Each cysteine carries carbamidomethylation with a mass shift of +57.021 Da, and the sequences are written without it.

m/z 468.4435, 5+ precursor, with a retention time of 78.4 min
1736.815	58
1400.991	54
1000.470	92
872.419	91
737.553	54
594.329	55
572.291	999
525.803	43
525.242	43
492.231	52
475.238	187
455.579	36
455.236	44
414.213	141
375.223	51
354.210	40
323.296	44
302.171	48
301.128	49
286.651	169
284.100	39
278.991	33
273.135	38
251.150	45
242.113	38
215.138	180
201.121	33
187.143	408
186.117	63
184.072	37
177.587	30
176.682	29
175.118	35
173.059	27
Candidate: TLSPGNQLYHLIQNWPHYR selected as M+1 (very likely)
Modifications: none; Calculated mass: 2336.1814 Da; Intensity explained: 78%; From protein: Peptidoglycan recognition protein 1 (PGLYRP1, O75594); Species: Homo sapiens; Residues the ladder does not order: T1-L2, P4-Y9, H10-I12, N14-W15, H17-Y18
Peak annotations:
1736.815	58 ?
1400.991	54 ?
1000.470	92 y7
872.419	91 y6
737.553	54 ?
594.329	55 ?
572.291	999 y4
525.803	43 ?
525.242	43 ?
492.231	52 y7-NH3++
475.238	187 y3
455.579	36 ?
455.236	44 y10+++
414.213	141 internal LYH
375.223	51 ?
354.210	40 ?
323.296	44 ?
302.171	48 b3
301.128	49 internal YH
286.651	169 y4++
284.100	39 ?
278.991	33 ?
273.135	38 internal YH-CO
251.150	45 internal HL
242.113	38 internal SPG
215.138	180 b2
201.121	33 internal LS
187.143	408 a2
186.117	63 ?
184.072	37 ?
177.587	30 ?
176.682	29 ?
175.118	35 y1
173.059	27 ?

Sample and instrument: The biological source of the sample is Homo sapiens. Protease used: trypsin. Fragmentation was carried out by HCD.